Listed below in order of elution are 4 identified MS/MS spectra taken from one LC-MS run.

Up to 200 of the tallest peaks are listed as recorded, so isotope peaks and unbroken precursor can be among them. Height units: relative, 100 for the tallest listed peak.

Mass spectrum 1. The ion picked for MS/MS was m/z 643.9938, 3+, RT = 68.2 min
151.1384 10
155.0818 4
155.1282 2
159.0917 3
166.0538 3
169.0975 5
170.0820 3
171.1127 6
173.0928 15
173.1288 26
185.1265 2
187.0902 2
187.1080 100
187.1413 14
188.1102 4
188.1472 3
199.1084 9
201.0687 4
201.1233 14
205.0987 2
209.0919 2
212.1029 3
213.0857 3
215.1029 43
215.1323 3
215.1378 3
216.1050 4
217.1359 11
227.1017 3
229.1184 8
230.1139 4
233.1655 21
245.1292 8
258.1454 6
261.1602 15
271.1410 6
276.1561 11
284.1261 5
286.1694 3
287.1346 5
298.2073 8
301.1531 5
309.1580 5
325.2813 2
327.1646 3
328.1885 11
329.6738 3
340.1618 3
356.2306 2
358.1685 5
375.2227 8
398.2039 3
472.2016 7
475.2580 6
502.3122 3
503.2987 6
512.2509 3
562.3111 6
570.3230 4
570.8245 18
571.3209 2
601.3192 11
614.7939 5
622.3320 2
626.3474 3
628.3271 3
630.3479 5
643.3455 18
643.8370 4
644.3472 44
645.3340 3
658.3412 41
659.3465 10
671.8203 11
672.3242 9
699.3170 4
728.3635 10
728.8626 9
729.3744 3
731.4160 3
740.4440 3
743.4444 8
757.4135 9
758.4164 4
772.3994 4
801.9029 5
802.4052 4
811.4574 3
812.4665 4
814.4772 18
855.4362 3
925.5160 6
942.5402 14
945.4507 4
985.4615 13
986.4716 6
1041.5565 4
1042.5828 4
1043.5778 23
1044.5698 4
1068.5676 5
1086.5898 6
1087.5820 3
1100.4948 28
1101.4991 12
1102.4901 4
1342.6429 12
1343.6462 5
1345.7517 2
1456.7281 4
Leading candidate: DVLFLK[+114.0429]DC[+125.0477]VGPEVEK
Match probability: 0.90
Annotation: internal GP = 155.0818; a(2) = 187.1080; a(2) M+1 = 188.1102; internal PE-CO = 199.1084; internal EV-CO = 201.1233; internal PE-H2O = 209.0919; b(2) = 215.1029; b(2) M+1 = 216.1050; internal PE = 227.1017; internal EV = 229.1184; internal LF-CO = 233.1655; y(2)-H2O = 258.1454; internal LF = 261.1602; y(2) = 276.1561; internal GPE = 284.1261; b(3) = 328.1885; y(6) 2+ = 329.6738; internal LK[+114.0429] = 356.2306; y(3) = 375.2227; b(4) = 475.2580; internal FLK[+114.0429] = 503.2987; b(5)-H2O = 570.3230; b(5)-H2O M+1 = 571.3209; y(5) = 601.3192; y(6) = 658.3412; y(6) M+1 = 659.3465; y(10) 2+ = 671.8203; y(10) 2+ M+1 = 672.3242; internal LK[+114.0429]DC[+125.0477] = 699.3170; y(11) 2+ = 728.3635; y(11) 2+ M+1 = 728.8626; y(7) = 757.4135; y(7) M+1 = 758.4164; y(12) 2+ = 801.9029; y(12) 2+ M+1 = 802.4052; b(6)-H2O = 812.4665; y(8) = 985.4615; y(8) M+1 = 986.4716; y(9) = 1100.4948; y(9) M+1 = 1101.4991; y(10) = 1342.6429; y(10) M+1 = 1343.6462

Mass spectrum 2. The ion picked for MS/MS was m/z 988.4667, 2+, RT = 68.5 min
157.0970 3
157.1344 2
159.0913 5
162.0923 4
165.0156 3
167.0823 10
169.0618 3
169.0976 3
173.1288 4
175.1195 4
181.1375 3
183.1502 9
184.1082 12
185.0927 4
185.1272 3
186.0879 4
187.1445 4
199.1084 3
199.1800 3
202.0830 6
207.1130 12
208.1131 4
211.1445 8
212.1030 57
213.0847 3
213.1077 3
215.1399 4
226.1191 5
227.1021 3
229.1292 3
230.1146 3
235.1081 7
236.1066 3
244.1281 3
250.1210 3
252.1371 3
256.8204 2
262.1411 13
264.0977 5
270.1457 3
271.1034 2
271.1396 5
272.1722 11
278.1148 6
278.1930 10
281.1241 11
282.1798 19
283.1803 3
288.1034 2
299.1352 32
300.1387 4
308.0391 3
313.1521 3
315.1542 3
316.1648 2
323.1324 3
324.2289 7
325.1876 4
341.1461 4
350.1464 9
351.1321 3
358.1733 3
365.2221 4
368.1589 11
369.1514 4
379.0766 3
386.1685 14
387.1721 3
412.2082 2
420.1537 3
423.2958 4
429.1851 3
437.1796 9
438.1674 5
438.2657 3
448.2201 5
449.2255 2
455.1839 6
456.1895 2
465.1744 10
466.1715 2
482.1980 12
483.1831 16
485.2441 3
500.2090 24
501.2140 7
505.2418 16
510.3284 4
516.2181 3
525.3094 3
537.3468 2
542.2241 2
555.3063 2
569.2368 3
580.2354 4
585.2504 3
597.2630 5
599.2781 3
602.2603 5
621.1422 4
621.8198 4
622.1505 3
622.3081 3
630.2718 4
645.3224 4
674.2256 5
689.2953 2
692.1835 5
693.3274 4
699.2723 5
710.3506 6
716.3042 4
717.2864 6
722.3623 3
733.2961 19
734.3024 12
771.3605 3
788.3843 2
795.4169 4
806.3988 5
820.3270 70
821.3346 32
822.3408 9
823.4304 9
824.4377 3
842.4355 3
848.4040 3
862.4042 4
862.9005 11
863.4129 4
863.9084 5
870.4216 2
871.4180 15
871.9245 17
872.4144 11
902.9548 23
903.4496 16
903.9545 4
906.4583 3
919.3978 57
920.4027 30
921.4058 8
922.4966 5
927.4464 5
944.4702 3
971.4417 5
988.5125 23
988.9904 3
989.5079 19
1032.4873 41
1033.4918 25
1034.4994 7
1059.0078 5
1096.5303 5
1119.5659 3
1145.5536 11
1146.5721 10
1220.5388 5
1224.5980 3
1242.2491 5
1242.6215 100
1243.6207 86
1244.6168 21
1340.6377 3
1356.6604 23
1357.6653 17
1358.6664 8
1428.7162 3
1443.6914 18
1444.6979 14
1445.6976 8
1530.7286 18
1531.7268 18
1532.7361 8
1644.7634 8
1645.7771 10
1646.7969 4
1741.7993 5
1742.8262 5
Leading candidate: FSPNSSNPIIVSC[+125.0477]GWDK
Match probability: 0.90
Annotation: internal SP-CO = 157.0970; imm. W = 159.0913; internal SP-H2O = 167.0823; internal PI-CO = 183.1502; internal PN-CO = 184.1082; internal SP = 185.0927; internal NS = 202.0830; a(2) = 207.1130; internal PI = 211.1445; internal PN = 212.1030; internal PN M+1 = 213.1077; b(2) = 235.1081; y(2)-H2O = 244.1281; y(2) = 262.1411; internal SPN-H2O = 281.1241; internal SPN = 299.1352; internal SPN M+1 = 300.1387; internal PII = 324.2289; internal NPI = 325.1876; internal SPNS = 386.1685; internal SPNS M+1 = 387.1721; internal PIIV = 423.2958; b(4)-NH3 = 429.1851; y(3) = 448.2201; y(3) M+1 = 449.2255; internal PNSSN = 500.2090; internal PNSSN M+1 = 501.2140; y(4) = 505.2418; internal PIIVS = 510.3284; b(5)-NH3 = 516.2181; internal PNSSNP = 597.2630; b(6)-H2O = 602.2603; y(10) 2+ = 621.8198; b(7)-H2O = 716.3042; b(7)-NH3 = 717.2864; y(12) 2+ = 722.3623; y(5) = 733.2961; y(5) M+1 = 734.3024; y(6) = 820.3270; y(6) M+1 = 821.3346; y(6) M+2 = 822.3408; y(15)-H2O 2+ = 862.4042; y(15)-NH3 2+ = 862.9005; y(15) 2+ = 871.4180; y(15) 2+ M+1 = 871.9245; y(7) = 919.3978; y(7) M+1 = 920.4027; y(7) M+2 = 921.4058; y(8) = 1032.4873; y(8) M+1 = 1033.4918; y(8) M+2 = 1034.4994; y(9) = 1145.5536; y(10)-H2O = 1224.5980; y(10) = 1242.6215; y(10) M+1 = 1243.6207; y(10) M+2 = 1244.6168; y(11) = 1356.6604; y(11) M+1 = 1357.6653; y(11) M+2 = 1358.6664; y(12) = 1443.6914; y(12) M+1 = 1444.6979; y(12) M+2 = 1445.6976; y(13) = 1530.7286; y(13) M+1 = 1531.7268; y(13) M+2 = 1532.7361; y(14) = 1644.7634; y(14) M+1 = 1645.7771; y(15) = 1741.7993

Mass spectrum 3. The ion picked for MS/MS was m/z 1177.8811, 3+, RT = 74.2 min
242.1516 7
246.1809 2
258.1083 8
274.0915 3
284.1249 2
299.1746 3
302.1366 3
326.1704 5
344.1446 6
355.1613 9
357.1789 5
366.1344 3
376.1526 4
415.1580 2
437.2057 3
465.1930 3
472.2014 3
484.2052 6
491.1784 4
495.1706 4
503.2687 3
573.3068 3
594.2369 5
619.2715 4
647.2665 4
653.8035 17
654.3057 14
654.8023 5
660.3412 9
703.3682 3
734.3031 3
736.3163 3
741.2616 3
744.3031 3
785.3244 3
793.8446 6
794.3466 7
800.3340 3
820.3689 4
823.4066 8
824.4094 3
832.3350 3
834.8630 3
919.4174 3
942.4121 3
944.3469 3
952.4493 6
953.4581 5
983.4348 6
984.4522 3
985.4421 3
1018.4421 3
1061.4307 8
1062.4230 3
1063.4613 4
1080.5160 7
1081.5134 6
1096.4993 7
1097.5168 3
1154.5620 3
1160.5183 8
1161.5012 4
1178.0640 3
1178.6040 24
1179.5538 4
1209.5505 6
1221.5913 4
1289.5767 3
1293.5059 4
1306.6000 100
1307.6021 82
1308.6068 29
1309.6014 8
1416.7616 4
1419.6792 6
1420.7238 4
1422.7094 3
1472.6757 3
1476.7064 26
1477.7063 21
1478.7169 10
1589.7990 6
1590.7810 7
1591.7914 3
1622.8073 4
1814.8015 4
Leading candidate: VSDYEM[+15.9949]K[+114.0429]LM[+15.9949]DLDVEQLGIPEQEYSC[+125.0477]VVK
Match probability: 0.90
Annotation: internal QL = 242.1516; y(2) = 246.1809; internal EQ = 258.1083; b(3)-H2O = 284.1249; internal QLG = 299.1746; b(3) = 302.1366; internal DLD = 344.1446; internal PEQ = 355.1613; internal VEQ = 357.1789; internal LM[+15.9949]D = 376.1526; a(4) = 437.2057; b(4) = 465.1930; internal DVEQ = 472.2014; internal PEQE = 484.2052; internal M[+15.9949]DLD = 491.1784; internal SDYE = 495.1706; internal M[+15.9949]K[+114.0429]L = 503.2687; y(4) = 573.3068; b(5) = 594.2369; internal PEQEY = 647.2665; y(10) 2+ = 653.8035; y(10) 2+ M+1 = 654.3057; y(10) 2+ M+2 = 654.8023; y(5) = 660.3412; internal PEQEYS = 734.3031; b(11) 2+ = 736.3163; b(6) = 741.2616; b(12)-NH3 2+ = 785.3244; b(12) 2+ = 793.8446; b(12) 2+ M+1 = 794.3466; y(6) = 823.4066; y(6) M+1 = 824.4094; b(13)-NH3 2+ = 834.8630; b(7)-CH4SO = 919.4174; y(7) = 952.4493; y(7) M+1 = 953.4581; b(7) = 983.4348; y(8)-NH3 = 1063.4613; y(8) = 1080.5160; y(8) M+1 = 1081.5134; b(8) = 1096.4993; y(9) = 1209.5505; y(10)-NH3 = 1289.5767; y(10) = 1306.6000; y(10) M+1 = 1307.6021; y(10) M+2 = 1308.6068; y(10) M+3 = 1309.6014; y(11) = 1419.6792; y(12) = 1476.7064; y(12) M+1 = 1477.7063; y(12) M+2 = 1478.7169; y(13) = 1589.7990; b(14) = 1814.8015

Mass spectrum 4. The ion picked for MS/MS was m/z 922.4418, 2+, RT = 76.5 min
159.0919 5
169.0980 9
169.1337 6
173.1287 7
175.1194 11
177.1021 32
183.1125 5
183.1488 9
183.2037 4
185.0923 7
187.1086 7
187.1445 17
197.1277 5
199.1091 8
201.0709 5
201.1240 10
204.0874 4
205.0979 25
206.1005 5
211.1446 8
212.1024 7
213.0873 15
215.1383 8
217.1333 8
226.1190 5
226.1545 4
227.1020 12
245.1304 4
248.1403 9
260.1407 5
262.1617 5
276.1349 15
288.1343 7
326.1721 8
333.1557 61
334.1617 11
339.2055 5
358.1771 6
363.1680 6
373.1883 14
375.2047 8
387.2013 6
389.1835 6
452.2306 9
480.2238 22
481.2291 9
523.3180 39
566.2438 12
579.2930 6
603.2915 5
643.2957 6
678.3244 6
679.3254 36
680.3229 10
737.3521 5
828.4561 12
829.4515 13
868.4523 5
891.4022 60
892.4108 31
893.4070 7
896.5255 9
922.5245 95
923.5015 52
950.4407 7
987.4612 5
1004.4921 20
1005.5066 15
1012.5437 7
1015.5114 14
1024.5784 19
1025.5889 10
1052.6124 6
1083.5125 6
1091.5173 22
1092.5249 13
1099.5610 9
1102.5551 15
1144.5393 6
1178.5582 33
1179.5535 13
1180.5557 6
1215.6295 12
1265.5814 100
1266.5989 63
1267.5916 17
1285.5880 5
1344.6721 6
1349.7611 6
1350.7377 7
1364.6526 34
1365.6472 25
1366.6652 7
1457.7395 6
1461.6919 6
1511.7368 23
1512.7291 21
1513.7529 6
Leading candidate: GFQFVSSSLPDIC[+125.0477]YR
Match probability: 0.90
Annotation: internal VS-H2O = 169.0980; internal SL-CO = 173.1287; y(1) = 175.1194; a(2) = 177.1021; internal SL-H2O = 183.1125; internal LP-CO = 183.1488; internal PD-CO = 185.0923; internal VS = 187.1086; internal SL = 201.1240; b(2) = 205.0979; b(2) M+1 = 206.1005; internal LP = 211.1446; internal PD = 213.0873; internal FQ-CO = 248.1403; internal FQ = 276.1349; internal LPD = 326.1721; b(3) = 333.1557; b(3) M+1 = 334.1617; internal QFV = 375.2047; a(4) = 452.2306; b(4) = 480.2238; b(4) M+1 = 481.2291; y(3) = 566.2438; b(5) = 579.2930; y(4) = 679.3254; y(4) M+1 = 680.3229; y(6) = 891.4022; y(6) M+1 = 892.4108; y(6) M+2 = 893.4070; y(7)-NH3 = 987.4612; y(7) = 1004.4921; y(8) = 1091.5173; y(8) M+1 = 1092.5249; y(9) = 1178.5582; y(9) M+1 = 1179.5535; y(9) M+2 = 1180.5557; y(10) = 1265.5814; y(11) = 1364.6526; y(11) M+1 = 1365.6472; y(12) = 1511.7368; y(12) M+1 = 1512.7291

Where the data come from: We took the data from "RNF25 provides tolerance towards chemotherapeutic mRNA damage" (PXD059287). Sample from Homo sapiens. SILAC HAP1 lysates (RIPA, 500 mM NaCl, sonication) pooled 1:1:1, acetone precipitated, trypsin digested; diGly antibody or TiO2 enrichment, SCX fractionation, StageTips; nanoLC C18 55 cm, DDA top15 HCD on Orbitrap. Cleavage enzyme: trypsin. The fragmentation method was HCD, and the measurements were made on Q Exactive Plus.